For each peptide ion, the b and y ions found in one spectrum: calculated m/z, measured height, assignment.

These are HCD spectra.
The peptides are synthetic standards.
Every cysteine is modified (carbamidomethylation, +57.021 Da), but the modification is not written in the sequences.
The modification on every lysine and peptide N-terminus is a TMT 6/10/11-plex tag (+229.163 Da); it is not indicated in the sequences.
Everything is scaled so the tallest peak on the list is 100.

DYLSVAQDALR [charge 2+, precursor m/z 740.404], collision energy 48
175.119	91	y(1)
288.203	8	y(2)
345.197	100	b(1)
359.240	66	y(3)
474.267	4	y(4)
508.260	47	b(2)
602.326	2	y(5)
621.345	30	b(3)
673.363	4	y(6)
708.377	42	b(4)
772.431	2	y(7)
807.445	10	b(5)
859.463	3	y(8)
878.482	4	b(6)
972.547	2	y(9)
1121.568	2	b(8)
1135.611	5	y(10)

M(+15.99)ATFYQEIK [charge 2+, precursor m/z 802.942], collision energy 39
376.276	100	y(1)
377.206	19	b(1)
448.243	8	b(2)
489.360	58	y(2)
549.290	8	b(3)
618.402	34	y(3)
696.359	6	b(4)
746.461	28	y(4)
859.422	3	b(5)
909.524	28	y(5)
987.481	2	b(6)
1056.593	24	y(6)
1116.523	2	b(7)
1157.640	10	y(7)
1228.677	12	y(8)

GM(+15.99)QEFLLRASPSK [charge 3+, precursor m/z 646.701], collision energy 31
280.684	30	y(3)²⁺
287.192	8	b(1)
324.200	8	y(4)²⁺
376.276	18	y(1)
434.227	5	b(2)
437.769	6	y(6)²⁺
463.308	11	y(2)
494.311	7	y(7)²⁺
550.853	6	y(8)²⁺
560.361	89	y(3)
562.286	5	b(3)
610.837	30	b(8)²⁺
624.387	100	y(9)²⁺
688.909	10	y(10)²⁺
689.871	11	b(10)²⁺
691.328	36	b(4)
718.430	55	y(5)
752.938	22	y(11)²⁺
838.397	23	b(5)
951.481	28	b(6)
1064.565	7	b(7)

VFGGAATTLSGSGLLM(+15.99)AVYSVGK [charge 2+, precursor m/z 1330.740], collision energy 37
329.239	83	b(1)
376.276	71	y(1)
433.297	100	y(2)
476.307	33	b(2)
532.366	32	y(3)
533.328	13	b(3)
590.350	23	b(4)
619.398	52	y(4)
661.387	42	b(5)
732.424	30	b(6)
782.461	48	y(5)
833.472	36	b(7)
881.529	14	y(6)
934.520	26	b(8)
952.567	19	y(7)
1047.604	25	b(9)
1134.636	13	b(10)
1448.795	11	b(14)